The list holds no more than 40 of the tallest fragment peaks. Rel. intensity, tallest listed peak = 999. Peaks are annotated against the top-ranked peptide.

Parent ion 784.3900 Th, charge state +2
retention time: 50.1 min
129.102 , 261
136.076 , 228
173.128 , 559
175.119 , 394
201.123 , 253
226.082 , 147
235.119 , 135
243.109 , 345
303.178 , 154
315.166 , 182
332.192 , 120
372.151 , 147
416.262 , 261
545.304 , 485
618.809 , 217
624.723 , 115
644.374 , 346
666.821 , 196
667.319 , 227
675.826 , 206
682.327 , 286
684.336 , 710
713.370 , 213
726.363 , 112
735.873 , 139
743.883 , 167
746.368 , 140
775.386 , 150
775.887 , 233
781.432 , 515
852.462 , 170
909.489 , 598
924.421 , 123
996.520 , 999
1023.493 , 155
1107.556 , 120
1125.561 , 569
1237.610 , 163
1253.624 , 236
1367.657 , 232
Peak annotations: 175.119 -> y1 | 303.178 -> y2 | 416.262 -> y3 | 545.304 -> y4 | 644.374 -> y5 | 781.432 -> y6 | 852.462 -> y7 | 909.489 -> y8 | 996.520 -> y9 | 1125.561 -> y10 | 1253.624 -> y11 | 1367.657 -> y12 | 684.336 -> y12++ | 201.123 -> b2 | 315.166 -> b3 | 924.421 -> b9 | 1023.493 -> b10 | 1107.556 -> y10-H2O | 618.809 -> y11-NH3++ | 675.826 -> y12-NH3++ | 173.128 -> a2 | 775.386 -> p-H2O++ | 775.887 -> p-NH3++ | 243.109 -> internal-NQ | 372.151 -> internal-NQQ[+0.9840]
Sequence: SINQQ[+0.9840]SGAHVELQR [98%]
Modifications: deamidation on Q5; Calculated mass: 1566.7750 Da; Backbone bonds with an ion: 12 of 13; Precursor neutral mass: 1566.765 Da

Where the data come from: Sampled organism(s): Homo sapiens. Conditions of this sample: run type: fraction series; strain: HEK293; material: cells; dose: 250 µg peptide; fraction: 06. Digestion was done with trypsin. Fragmentation type: HCD.